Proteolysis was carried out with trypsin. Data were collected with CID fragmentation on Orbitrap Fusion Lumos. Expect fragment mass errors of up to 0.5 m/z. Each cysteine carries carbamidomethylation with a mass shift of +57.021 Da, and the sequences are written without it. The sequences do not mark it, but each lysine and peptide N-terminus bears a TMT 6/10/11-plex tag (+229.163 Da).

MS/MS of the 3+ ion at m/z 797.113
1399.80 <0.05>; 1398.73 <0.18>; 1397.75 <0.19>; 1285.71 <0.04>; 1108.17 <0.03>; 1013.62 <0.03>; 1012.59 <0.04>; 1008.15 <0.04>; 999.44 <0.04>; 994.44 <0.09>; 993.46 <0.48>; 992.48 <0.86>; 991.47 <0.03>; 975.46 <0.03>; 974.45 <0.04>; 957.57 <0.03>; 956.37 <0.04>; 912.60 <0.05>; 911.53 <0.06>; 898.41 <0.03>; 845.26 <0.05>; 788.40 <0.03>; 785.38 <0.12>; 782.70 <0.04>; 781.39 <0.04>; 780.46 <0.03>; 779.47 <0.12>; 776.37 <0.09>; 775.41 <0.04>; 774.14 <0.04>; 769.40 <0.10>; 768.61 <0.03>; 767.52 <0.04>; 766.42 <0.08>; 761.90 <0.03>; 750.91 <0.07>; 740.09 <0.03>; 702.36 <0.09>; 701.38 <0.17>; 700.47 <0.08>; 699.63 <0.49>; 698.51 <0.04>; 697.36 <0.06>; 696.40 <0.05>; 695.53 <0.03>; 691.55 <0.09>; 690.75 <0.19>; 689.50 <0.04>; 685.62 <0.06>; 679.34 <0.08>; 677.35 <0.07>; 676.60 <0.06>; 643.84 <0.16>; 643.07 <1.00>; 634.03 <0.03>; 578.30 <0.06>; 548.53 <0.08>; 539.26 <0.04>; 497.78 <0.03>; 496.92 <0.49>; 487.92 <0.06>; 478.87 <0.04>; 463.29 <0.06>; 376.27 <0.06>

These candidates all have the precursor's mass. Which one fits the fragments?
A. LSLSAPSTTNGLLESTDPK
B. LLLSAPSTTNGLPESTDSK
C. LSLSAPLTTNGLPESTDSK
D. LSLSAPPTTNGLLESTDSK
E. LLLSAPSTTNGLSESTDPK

Answer: C (LSLSAPLTTNGLPESTDSK). Compare the matched b and y ions: 6 for A, 12 for B, 14 for C, 9 for D and 9 for E.

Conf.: almost certain, 99%
Fragment assignments: {"376.27": "y1", "463.29": "y2", "496.92": "y7^2+", "548.53": "b9-18^2+", "578.30": "y3", "643.07": "b11^2+", "679.34": "y4", "689.50": "y11^2+", "699.63": "b12^2+", "701.38": "b5", "702.36": "b5 M+1", "740.09": "y12^2+", "766.42": "y5", "767.52": "y5 M+1", "911.53": "b7", "974.45": "y7-18", "992.48": "y7", "993.46": "y7 M+1", "1012.59": "b8", "1013.62": "b8 M+1", "1397.75": "b12", "1398.73": "b12 M+1"}